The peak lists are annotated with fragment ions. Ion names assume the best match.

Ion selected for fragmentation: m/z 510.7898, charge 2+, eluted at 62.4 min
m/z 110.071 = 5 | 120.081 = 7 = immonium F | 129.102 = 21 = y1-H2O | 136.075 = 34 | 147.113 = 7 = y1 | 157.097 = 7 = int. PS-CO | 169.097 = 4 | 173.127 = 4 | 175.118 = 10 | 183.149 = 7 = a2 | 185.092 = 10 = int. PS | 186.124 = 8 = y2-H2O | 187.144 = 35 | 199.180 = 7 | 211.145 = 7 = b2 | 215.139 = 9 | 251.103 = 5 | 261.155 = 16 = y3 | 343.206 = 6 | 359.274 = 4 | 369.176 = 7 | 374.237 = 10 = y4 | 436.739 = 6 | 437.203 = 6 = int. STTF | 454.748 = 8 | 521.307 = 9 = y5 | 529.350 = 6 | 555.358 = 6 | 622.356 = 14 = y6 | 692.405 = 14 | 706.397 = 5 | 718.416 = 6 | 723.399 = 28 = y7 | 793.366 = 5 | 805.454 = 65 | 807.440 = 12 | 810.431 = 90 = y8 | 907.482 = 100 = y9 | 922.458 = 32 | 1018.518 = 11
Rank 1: LPSTTFIGGK 0.99
Mods: none
Molecular formula: C47H77N11O14
Monoisotopic mass: 1019.5651 Da
Stretches of unproven order: none

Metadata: Experimental condition: organism: Lepyronia quadrangularis; material: spermatostyles (pooled from several males); extract: SDS-PAGE gel slice, in-gel tryptic digest; fraction: gel slice 4. The sample was digested using trypsin. Source instrument: Orbitrap Fusion Lumos.